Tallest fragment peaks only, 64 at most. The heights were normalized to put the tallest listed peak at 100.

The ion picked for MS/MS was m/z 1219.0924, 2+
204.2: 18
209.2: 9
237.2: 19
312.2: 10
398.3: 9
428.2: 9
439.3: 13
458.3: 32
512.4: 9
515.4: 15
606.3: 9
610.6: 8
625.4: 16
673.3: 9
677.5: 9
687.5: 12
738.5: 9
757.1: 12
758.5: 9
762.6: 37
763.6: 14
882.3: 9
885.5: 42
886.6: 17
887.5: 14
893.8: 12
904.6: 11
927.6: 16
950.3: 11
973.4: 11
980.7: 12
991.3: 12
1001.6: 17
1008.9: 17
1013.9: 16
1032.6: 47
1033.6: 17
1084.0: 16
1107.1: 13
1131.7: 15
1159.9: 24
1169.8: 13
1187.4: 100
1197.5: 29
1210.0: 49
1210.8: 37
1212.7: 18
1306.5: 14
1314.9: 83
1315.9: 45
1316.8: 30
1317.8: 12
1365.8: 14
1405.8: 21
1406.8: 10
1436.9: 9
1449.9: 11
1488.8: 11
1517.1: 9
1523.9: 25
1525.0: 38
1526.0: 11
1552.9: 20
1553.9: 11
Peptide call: HVSDTM[Oxidation]LSNASFVFPDNTPLTK 0.99
Precursor mass error: +2.9 ppm; Share of listed intensity explained: 32%; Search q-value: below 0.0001; Neutral mass: 2436.170 Da
Annotated peaks:
- y4, 458.3
- y6, 673.3
- y8, 885.5
- y9, 1032.6
- y10, 1131.7
- y12, 1365.8
- y13, 1436.9
- b2, 237.2
- b4, 439.3
- b6, 687.5
- b9, 1001.6
- b12, 1306.5
- b13, 1405.8
- b14, 1552.9
- a2, 209.2
- a5, 512.4
- prec-H2O++, 1210.0
- y8 M+1, 886.6
- y9 M+1, 1033.6
- b13 M+1, 1406.8
- b14 M+1, 1553.9

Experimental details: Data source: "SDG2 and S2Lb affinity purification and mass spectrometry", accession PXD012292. Biological source: Arabidopsis thaliana. Sample details: material: seedlings; time: 10 days old. Protein cleavage by trypsin. Instrument used: Orbitrap Fusion. Fragments were measured at unit resolution, so match them within 0.5 m/z.